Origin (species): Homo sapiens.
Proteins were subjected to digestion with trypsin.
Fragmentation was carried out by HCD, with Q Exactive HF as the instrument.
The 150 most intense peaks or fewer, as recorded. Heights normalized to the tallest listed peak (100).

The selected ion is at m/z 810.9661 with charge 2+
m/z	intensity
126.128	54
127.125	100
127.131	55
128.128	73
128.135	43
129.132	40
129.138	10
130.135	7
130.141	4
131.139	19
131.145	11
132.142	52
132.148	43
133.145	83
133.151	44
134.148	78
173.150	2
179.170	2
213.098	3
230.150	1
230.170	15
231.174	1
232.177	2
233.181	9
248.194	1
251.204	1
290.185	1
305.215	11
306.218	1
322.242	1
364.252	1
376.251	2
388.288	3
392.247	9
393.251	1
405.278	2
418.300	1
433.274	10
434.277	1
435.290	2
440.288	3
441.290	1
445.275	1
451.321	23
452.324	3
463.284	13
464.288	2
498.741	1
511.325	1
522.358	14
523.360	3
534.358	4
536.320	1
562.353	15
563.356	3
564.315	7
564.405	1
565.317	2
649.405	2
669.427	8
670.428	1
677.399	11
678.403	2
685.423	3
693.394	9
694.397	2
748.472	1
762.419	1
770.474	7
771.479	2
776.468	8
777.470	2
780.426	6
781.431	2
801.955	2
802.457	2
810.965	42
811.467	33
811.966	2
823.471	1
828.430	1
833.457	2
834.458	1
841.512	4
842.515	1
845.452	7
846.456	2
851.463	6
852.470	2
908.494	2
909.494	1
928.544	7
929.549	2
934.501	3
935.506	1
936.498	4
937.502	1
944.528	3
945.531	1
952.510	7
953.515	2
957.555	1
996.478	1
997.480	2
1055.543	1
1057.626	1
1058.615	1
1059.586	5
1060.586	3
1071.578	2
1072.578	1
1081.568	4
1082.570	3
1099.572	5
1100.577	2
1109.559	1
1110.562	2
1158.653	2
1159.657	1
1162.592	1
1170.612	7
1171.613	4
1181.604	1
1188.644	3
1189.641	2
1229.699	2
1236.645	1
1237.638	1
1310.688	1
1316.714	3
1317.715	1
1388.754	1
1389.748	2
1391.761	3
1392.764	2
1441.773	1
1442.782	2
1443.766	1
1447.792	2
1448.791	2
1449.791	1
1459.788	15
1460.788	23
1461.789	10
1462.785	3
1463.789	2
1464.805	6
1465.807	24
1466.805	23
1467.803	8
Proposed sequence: [TMTpro]-QMLVC[Carbamidomethyl]YAK[TMTpro] - 0.90
Modified residues: a TMTpro tag on the N-terminus, carbamidomethylation on C5 and a TMTpro tag on K8
Elemental formula: C60[13C]14H123N13[15N]4O18S2
Theoretical neutral mass: 1619.9025 Da
Precursor mass error: +9.4 ppm
Bonds covered: 7 of 7
Protein match: Importin-5 (IPO5, O00410)
Observed mass: 1619.918 Da
Stretches of unproven order: none
Interpreted peaks:
- 451.321: y1 +K[TMTpro]
- 522.358: y2 +A
- 685.423: y3 +Y
- 845.452: y4 +C[Carbamidomethyl]
- 944.528: y5 +V
- 1188.644: y7 +ML
- 433.274: b1 +[TMTpro]-Q
- 564.315: b2 +M
- 677.399: b3 +L
- 776.468: b4 +V
- 936.498: b5 +C[Carbamidomethyl]
- 1099.572: b6 +Y
- 828.430: y4-NH3
- 405.278: a1
- 536.320: a2
- 649.405: a3
- 748.472: a4
- 801.955: p-H2O(2+)
- 810.965: p(2+)
- 305.215: intact tag
- 126.128: reporter
- 127.125: reporter
- 127.131: reporter
- 128.128: reporter
- 128.135: reporter
- 129.132: reporter
- 129.138: reporter
- 130.135: reporter
- 130.141: reporter
- 131.139: reporter
- 131.145: reporter
- 132.142: reporter
- 132.148: reporter
- 133.145: reporter
- 133.151: reporter
- 134.148: reporter
- 306.218: intact tag isotope
- 434.277: b1 isotope
- 452.324: y1 isotope
- 523.360: y2 isotope
- 565.317: b2 isotope
- 678.403: b3 isotope
- 777.470: b4 isotope
- 802.457: p-H2O(2+) isotope
- 811.467: p(2+) isotope
- 811.966: p(2+) 2nd isotope
- 846.456: y4 isotope
- 937.502: b5 isotope
- 945.531: y5 isotope
- 1100.577: b6 isotope
- 1189.641: y7 isotope